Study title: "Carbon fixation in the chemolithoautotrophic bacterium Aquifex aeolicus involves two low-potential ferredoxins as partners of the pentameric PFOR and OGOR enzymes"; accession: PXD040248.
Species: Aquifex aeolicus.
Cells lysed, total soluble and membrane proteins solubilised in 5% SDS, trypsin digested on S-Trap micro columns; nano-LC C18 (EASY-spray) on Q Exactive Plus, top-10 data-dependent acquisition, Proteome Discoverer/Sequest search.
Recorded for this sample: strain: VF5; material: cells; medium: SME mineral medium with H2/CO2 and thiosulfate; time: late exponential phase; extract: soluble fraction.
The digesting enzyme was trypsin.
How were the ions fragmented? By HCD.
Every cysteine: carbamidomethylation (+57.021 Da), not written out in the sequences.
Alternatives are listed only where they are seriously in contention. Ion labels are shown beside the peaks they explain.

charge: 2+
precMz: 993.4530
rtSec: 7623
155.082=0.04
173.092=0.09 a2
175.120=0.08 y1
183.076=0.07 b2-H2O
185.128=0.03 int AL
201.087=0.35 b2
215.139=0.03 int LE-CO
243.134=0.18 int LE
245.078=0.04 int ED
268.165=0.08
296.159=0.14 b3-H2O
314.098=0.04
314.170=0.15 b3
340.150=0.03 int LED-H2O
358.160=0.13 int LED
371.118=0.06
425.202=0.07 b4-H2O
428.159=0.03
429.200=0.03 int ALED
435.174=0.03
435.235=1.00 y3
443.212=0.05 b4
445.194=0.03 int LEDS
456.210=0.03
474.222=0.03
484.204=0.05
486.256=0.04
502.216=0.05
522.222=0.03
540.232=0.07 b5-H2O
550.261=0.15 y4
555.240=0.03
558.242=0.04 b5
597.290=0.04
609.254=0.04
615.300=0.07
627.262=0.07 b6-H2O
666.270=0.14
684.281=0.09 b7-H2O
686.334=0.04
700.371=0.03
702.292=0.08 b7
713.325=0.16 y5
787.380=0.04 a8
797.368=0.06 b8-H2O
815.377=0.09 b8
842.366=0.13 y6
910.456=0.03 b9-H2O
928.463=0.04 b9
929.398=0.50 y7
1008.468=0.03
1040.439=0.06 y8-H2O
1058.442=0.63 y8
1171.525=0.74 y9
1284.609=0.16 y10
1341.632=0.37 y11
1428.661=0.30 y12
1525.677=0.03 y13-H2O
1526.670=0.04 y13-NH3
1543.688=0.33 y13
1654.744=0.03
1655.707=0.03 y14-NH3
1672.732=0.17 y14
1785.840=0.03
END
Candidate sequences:
#1 EALEDSGLLESEYDPYR | 99%
PTMs: none | Formula: C86H128N20O34 | Theoretical neutral mass: 1984.8902 Da | Precursor error: +0.6 ppm | Bond coverage: 14 of 16 | Protein match: 3-oxoacyl-[acyl-carrier-protein] synthase 2 (fabF, O67612) | Location: 85-101 | Species: Aquifex aeolicus | Neutral mass: 1984.891 Da | Order taken from the database: E1-A2, P15-Y16